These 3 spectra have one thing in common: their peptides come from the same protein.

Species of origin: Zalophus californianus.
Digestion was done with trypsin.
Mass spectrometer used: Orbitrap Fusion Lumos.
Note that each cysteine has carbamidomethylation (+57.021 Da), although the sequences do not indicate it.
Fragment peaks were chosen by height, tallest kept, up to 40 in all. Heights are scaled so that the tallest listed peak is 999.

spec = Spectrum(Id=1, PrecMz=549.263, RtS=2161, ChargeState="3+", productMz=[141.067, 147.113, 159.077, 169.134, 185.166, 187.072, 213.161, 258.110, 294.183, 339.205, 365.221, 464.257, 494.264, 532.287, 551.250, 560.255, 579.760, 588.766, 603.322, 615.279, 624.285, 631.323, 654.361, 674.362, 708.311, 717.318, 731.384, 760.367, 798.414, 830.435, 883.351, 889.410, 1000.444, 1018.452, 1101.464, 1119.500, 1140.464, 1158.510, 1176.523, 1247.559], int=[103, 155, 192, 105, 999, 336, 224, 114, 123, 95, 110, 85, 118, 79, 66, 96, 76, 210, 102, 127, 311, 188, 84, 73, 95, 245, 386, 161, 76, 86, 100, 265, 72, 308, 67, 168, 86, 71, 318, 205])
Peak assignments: 147.113 (y1 +K), 294.183 (y2 +F), 365.221 (y3 +A), 494.264 (y4 +E), 631.323 (y5 +H), 760.367 (y6 +E), 889.410 (y7 +E), 1018.452 (y8 +E), 1119.500 (y9 +T), 560.255 (y9 2+), 1176.523 (y10 +G), 588.766 (y10 2+), 1247.559 (y11 +A), 624.285 (y11 2+), 717.318 (y13 2+ +GE), 213.161 (b2 +LV), 1000.444 (y8-H2O), 551.250 (y9-H2O 2+), 1158.510 (y10-H2O), 579.760 (y10-H2O 2+), 615.279 (y11-H2O 2+), 708.311 (y13-H2O 2+), 185.166 (a2), 141.067 (int GT-H2O), 159.077 (int GT), 187.072 (int GE), 258.110 (int GEA)
Possible sequences:
- LVGEAGTEEEHEAFK 0.99

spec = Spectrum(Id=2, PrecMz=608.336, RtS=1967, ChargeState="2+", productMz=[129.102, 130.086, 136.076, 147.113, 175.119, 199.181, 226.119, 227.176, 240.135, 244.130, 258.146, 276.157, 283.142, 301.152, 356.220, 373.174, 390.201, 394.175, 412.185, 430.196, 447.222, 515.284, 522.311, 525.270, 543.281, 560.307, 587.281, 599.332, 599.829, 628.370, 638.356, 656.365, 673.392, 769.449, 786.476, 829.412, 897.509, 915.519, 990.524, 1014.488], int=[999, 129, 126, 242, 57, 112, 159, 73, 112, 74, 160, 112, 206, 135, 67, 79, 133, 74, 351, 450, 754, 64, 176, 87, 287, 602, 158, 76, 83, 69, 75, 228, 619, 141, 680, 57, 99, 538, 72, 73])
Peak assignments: 147.113 (y1 +K), 276.157 (y2 +E), 390.201 (y3 +N), 447.222 (y4 +G), 560.307 (y5 +I), 673.392 (y6 +L), 786.476 (y7 +L), 915.519 (y8 +E), 522.311 (y9 2+ +K), 301.152 (b3 +GDK), 430.196 (b4 +E), 543.281 (b5 +L), 656.365 (b6 +L), 769.449 (b7 +I), 129.102 (y1-H2O), 130.086 (y1-NH3), 258.146 (y2-H2O), 373.174 (y3-NH3), 897.509 (y8-H2O), 283.142 (b3-H2O), 412.185 (b4-H2O), 525.270 (b5-H2O), 638.356 (b6-H2O), 515.284 (a5), 628.370 (a6), 599.332 (prec-H2O 2+), 199.181 (int LL-CO), 227.176 (int LL), 244.130 (int DK), 356.220 (int ELL), 599.829 (prec-H2O 2+ isotope)
Possible sequences:
- GDKELLIGNEK 0.99

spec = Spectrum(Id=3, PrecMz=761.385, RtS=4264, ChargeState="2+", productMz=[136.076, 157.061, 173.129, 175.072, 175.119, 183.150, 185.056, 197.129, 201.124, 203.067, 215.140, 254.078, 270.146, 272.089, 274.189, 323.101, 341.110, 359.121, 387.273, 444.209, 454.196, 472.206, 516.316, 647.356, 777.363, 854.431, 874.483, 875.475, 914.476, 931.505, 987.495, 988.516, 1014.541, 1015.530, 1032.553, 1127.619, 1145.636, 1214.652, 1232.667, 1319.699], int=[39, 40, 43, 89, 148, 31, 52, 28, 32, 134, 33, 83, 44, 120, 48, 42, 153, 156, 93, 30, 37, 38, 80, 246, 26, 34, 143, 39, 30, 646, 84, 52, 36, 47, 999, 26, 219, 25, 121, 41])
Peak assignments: 175.119 (y1 +R), 274.189 (y2 +V), 387.273 (y3 +L), 516.316 (y4 +E), 647.356 (y5 +M), 874.483 (y7 +NI), 931.505 (y8 +G), 1032.553 (y9 +T), 1145.636 (y10 +L), 1232.667 (y11 +S), 1319.699 (y12 +S), 203.067 (b2 +DS), 914.476 (y8-NH3), 1014.541 (y9-H2O), 1015.530 (y9-NH3), 1127.619 (y10-H2O), 1214.652 (y11-H2O), 185.056 (b2-H2O), 272.089 (b3-H2O), 359.121 (b4-H2O), 472.206 (b5-H2O), 175.072 (a2), 173.129 (int SL-CO), 197.129 (int LT-H2O), 201.124 (int SL), 215.140 (int LT)
Possible sequences:
- DSSSLTGNIMELVR 0.99

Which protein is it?
Fibrinogen alpha chain (FGA, A0A6J2DLB9).

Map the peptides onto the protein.
DSSSLTGNIMELVR (101-114), GDKELLIGNEK (453-463), LVGEAGTEEEHEAFK (607-621).

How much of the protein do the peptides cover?
40 of 872 residues covered (5%).